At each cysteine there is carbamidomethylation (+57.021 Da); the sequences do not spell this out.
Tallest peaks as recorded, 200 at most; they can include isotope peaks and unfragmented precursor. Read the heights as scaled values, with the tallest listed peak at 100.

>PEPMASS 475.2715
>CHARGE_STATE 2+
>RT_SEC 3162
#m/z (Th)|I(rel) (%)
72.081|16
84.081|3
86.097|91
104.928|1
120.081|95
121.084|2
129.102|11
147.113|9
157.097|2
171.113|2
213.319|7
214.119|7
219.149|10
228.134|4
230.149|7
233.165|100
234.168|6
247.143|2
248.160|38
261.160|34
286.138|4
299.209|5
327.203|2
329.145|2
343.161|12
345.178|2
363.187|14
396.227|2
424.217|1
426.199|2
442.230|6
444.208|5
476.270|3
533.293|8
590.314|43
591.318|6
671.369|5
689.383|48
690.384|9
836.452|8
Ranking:
1. LFVGGLDTK	high
Matched intensity: 95%
Backbone bonds with an ion: 7 of 8
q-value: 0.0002
Protein match: RRM domain-containing protein (DPMN_128758, A0A9D4H026)
Organism: Dreissena polymorpha
Stretches of unproven order: G5-L6
Fragment annotation:
* 72.08 = immonium V
* 84.08 = immonium K-NH3
* 86.10 = immonium L/I
* 120.08 = immonium F
* 121.08 = immonium F iso1
* 129.10 = y1-H2O
* 147.11 = y1
* 157.10 = internal VG
* 171.11 = internal GL
* 214.12 = internal VGG
* 219.15 = internal FV-CO
* 228.13 = internal GGL
* 230.15 = y2-H2O
* 233.17 = a2
* 234.17 = a2 iso1
* 247.14 = internal FV
* 248.16 = y2
* 261.16 = b2
* 286.14 = internal GLD
* 327.20 = internal VGGL
* 343.16 = internal GGLD
* 345.18 = y3-H2O
* 363.19 = y3
* 533.29 = y5
* 590.31 = y6
* 591.32 = y6 iso1
* 671.37 = y7-H2O
* 689.38 = y7
* 690.38 = y7 iso1
* 836.45 = y8

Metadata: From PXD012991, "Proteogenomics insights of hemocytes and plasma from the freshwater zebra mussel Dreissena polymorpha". The sample material stems from Dreissena polymorpha. The digesting enzyme was trypsin. Instrument for these spectra: Q Exactive.